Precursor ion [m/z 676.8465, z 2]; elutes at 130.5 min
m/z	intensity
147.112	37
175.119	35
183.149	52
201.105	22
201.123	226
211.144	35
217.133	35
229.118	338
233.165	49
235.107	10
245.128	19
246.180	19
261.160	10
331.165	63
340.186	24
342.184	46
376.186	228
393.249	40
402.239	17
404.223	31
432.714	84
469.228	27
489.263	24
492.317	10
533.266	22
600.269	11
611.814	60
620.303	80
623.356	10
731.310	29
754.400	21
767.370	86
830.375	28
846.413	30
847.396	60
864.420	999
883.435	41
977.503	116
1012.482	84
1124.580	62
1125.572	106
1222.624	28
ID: DLFLPFSEQTR 99%
Share of listed intensity explained: 78%; Backbone bonds with an ion: 8 of 10; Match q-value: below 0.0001
Annotated peaks:
| m/z | ion |
|---|---|
| 175.119 | y(1) |
| 404.223 | y(3) |
| 533.266 | y(4) |
| 620.303 | y(5) |
| 767.370 | y(6) |
| 864.420 | y(7) |
| 432.714 | y(7)^2+ |
| 977.503 | y(8) |
| 1124.580 | y(9) |
| 229.118 | b(2) |
| 376.186 | b(3) |
| 846.413 | y(7)-H2O |
| 847.396 | y(7)-NH3 |
| 201.123 | a(2) |
| 183.149 | int LP-CO |
| 211.144 | int LP |
| 217.133 | int PF-CO |
| 233.165 | int LF-CO |
| 235.107 | int FS |
| 245.128 | int PF |
| 261.160 | int LF |

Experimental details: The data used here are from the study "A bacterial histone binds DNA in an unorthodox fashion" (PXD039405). Recorded for this sample: organism: Bdellovibrio bacteriovorus; material: cells; extract: whole cell extract; method: Q Exactive, HCD, 120 min gradient. Protease used: trypsin. Fragmentation type: HCD.